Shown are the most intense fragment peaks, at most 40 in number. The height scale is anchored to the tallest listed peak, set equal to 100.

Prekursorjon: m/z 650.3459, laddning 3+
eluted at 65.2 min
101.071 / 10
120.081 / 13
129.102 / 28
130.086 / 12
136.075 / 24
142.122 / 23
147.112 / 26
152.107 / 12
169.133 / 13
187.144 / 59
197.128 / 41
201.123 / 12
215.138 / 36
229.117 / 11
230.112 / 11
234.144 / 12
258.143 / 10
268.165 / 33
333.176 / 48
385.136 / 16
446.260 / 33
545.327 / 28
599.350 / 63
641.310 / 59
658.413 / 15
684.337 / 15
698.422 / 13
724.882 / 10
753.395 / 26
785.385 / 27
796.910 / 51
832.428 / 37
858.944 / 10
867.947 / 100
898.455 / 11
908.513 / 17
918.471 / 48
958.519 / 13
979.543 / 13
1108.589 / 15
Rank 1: LTAASGPDKEASYIVIGEK, confident
Mods: none; Calculated monoisotopic mass: 1948.0153 Da; Mass error: +0.3 ppm; Intensity explained: 69%; Cleavages seen: 14 of 18
Fragment ions:
y1-H2O: 129.102
y1-NH3: 130.086
imm Y: 136.075
y1: 147.112
a2: 187.144
b2-H2O: 197.128
b2: 215.138
AAS internal: 230.112
y2-H2O: 258.143
b3-H2O: 268.165
y3: 333.176
y4: 446.260
y5: 545.327
y6: 658.413
y13^2: 724.882
y14^2: 753.395
y15^2: 796.910
y16^2: 832.428
y17-H2O^2: 858.944
y17^2: 867.947
y8: 908.513
y18^2: 918.471
y9: 979.543
y10: 1108.589

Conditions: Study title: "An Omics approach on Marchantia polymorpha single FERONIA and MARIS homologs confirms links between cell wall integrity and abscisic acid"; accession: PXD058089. Sample: Marchantia polymorpha. Experimental condition: run type: fraction series; material: thallus with rhizoids; pooled conditions: Tak-1, Tak-2, Mpfer-1, Mpmri-1; extract: strong cation exchange fractionation; fraction: SCX fraction 5. The peptides result from digestion with trypsin. Spectra were acquired by HCD fragmentation; the instrument was Q Exactive Plus.